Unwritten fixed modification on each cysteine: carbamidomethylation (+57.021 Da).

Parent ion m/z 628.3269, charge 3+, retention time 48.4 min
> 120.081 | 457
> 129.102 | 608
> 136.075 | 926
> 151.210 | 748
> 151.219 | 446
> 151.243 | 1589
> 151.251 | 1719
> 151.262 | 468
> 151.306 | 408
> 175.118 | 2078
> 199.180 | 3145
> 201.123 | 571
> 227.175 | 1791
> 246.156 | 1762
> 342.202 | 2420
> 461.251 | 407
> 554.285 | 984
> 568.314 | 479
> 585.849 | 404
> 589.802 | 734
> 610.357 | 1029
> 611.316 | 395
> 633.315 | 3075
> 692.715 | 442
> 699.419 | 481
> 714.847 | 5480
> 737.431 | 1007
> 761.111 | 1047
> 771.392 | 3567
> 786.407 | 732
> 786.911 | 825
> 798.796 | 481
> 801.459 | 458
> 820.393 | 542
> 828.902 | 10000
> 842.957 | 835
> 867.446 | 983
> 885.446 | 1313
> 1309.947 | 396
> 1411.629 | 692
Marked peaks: y1 +R (175.118); y2 +A (246.156); y7^2+ (461.251); y9^2+ +GE (554.285); y10^2+ +A (589.802); y11^2+ +S (633.315); y12^2+ +Y (714.847); y13^2+ +L (771.392); y14^2+ +D (828.902); y15^2+ +L (885.446); b2 +LL (227.175); b3 +D (342.202); y14-17^2+ (820.393); a2 (199.180); Y immonium (136.075)
Likeliest peptide: LLDLYSAGEQRVYEAR 99%
Chemical formula: C83H131N23O27 | Precursor error: +0.2 ppm | Matched intensity: 68% | Protein match: Matrix remodeling-associated protein 8 (MXRA8, Q9BRK3) | Protein positions: 88-103 | Organism: Homo sapiens

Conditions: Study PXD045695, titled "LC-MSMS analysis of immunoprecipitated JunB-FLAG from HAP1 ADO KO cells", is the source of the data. This sample is of Homo sapiens origin. Experimental condition: strain: HAP1; material: cells; genotype: ADO knockout, transfected with JUNB-FLAG plasmid; health: chronic myelogenous leukemia derived cell line; treatment: non-targeting control siRNA; dose: 25 nM siRNA; medium: IMDM; extract: JUNB-FLAG immunoprecipitation (Flag-Trap), Arg-C digest. The fragmentation method was HCD, and the measurements were made on Orbitrap Eclipse.